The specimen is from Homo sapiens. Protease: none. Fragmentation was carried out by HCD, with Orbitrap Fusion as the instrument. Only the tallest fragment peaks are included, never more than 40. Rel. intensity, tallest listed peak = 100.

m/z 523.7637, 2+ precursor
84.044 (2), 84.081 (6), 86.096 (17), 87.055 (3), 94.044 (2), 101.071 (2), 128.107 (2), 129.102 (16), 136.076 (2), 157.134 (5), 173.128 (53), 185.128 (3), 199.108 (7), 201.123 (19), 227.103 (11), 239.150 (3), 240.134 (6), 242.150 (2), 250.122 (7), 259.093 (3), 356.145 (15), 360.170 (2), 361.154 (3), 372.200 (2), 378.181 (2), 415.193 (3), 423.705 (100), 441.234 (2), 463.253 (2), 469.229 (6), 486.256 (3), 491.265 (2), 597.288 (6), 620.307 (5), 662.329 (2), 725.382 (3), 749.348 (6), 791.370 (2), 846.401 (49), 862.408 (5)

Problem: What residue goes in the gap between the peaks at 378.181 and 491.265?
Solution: Observed difference: 113.084. Matching residue: leucine or isoleucine (L/I). Residue mass: 113.084.

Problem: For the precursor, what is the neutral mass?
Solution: 1045.513 Da, calculated as (m/z − 1.00728) × 2.

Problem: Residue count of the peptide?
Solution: Residue count: 9.

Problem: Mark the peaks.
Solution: E-H2O immonium 84.044 | K-NH3 immonium 84.081 | L/I immonium 86.096 | Q immonium 101.071 | a2 173.128 | internal PE-CO 199.108 | b2 201.123 | internal PE 227.103 | internal LQ 242.150 | y2 250.122 | internal EE 259.093 | internal PEE 356.145 | y3-H2O 360.170 | y3-NH3 361.154 | y3 378.181 | y7-NH3++ 415.193 | y7++ 423.705 | b8++ 463.253 | internal LPEE 469.229 | y4 491.265 | internal PEELQ 597.288 | y5 620.307 | internal PEELQK 725.382 | y6 749.348 | y7 846.401

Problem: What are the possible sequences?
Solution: SLPEELQKC (very high, 99%)

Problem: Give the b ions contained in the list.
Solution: b2 and b8.

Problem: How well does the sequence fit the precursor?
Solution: The mass error is +1.4 ppm, as the calculated m/z is 523.7630.